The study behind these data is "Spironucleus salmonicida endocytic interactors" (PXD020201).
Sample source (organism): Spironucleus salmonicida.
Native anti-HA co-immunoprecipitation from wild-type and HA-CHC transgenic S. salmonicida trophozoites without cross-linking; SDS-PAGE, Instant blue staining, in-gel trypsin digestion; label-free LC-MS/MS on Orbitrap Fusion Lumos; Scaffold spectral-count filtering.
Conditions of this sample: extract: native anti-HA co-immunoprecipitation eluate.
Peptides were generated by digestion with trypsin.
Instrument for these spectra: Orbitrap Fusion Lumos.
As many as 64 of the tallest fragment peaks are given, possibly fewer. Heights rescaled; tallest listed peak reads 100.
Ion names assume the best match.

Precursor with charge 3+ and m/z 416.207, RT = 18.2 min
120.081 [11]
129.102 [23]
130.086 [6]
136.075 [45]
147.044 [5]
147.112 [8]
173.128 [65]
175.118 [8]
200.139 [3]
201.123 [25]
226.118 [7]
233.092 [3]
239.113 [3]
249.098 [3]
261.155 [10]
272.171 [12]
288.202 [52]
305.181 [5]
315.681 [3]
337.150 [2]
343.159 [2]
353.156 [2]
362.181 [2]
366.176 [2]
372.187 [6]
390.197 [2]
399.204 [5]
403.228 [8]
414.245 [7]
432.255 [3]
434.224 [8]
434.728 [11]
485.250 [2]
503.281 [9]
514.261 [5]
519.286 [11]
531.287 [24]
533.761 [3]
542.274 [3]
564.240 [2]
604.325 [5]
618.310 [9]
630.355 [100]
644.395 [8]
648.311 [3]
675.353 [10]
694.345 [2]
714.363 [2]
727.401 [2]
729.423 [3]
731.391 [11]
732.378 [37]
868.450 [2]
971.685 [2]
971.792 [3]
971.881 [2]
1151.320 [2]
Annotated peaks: y1 +K at 147.112, y2 +N at 261.155, y3 +E at 390.197, y4 +I at 503.281, y5 +D at 618.310, y6 +I at 731.391, y7 +H at 868.450, y7++ at 434.728, y8++ +T at 485.250, y9++ +N at 542.274, y1-H2O at 129.102, y1-NH3 at 130.086, y3-H2O at 372.187, y6-NH3 at 714.363, y9-NH3++ at 533.761, int NTH at 353.156, int HID at 366.176, immonium Y at 136.075
Interpretation: YNTHIDIENK
Confidence: confident, 99%
Calculated mass: 1245.5990 Da | Intensity explained: 25% | Cleavages seen: 9 of 9 | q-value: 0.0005 | Protein: Glycogen debranching enzyme (SS50377_13803, V6LPQ1) | Protein positions: 380-389 | Taxon: Spironucleus salmonicida | Observed mass: 1245.599 Da